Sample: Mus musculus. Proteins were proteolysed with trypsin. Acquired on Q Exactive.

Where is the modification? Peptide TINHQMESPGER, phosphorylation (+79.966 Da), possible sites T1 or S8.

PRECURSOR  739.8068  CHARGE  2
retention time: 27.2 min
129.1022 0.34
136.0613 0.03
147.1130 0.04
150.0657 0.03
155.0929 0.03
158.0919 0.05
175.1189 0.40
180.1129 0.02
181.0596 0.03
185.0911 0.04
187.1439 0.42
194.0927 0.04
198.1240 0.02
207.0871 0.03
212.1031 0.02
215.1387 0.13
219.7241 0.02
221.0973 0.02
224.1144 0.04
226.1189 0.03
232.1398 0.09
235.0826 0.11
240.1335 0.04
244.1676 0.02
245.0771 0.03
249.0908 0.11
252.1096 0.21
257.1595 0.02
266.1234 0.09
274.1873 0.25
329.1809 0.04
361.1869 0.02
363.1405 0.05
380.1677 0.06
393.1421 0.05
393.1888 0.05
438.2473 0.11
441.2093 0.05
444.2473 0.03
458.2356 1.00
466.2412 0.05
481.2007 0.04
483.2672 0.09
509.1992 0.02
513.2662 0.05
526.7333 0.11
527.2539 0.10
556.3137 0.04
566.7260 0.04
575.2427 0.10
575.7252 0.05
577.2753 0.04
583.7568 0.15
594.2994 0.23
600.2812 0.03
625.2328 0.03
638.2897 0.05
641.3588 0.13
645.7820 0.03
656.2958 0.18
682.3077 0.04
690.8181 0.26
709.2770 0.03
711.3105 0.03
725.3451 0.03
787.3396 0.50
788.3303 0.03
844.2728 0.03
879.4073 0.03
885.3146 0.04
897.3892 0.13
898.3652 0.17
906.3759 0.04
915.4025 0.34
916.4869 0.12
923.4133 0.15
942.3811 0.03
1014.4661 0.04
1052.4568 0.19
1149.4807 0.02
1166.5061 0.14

The site that agrees with b2+ at 215.1387, y9++ at 575.7252 and b5+ at 594.2994 is S8 and not T1. Modification site S8, peptide TINHQMES(ph)PGER.

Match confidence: 99%
Labelled peaks:
y1+	175.12
y3+	361.19
y4+	458.24
y5+	625.23
y7+	885.31
y9++	575.73
b2+	215.14
b3+	329.18
b4+	466.24
b5+	594.30
b6+	725.35
y1-NH3+	158.09
y4-NH3+	441.21
y5-H3PO4+	527.25
y6-H3PO4+	656.30
y7-H3PO4+	787.34
y8-H3PO4+	915.40
y9-H3PO4+	1052.46
y9-H3PO4++	526.73
y10-H3PO4+	1166.51
y10-H3PO4++	583.76
b5-NH3+	577.28
b8-H3PO4+	923.41
a2+	187.14
a4+	438.25
prec-H3PO4++	690.82
int. NH-CO	224.11
int. NH	252.11
int. HQ	266.12
int. NHQ	380.17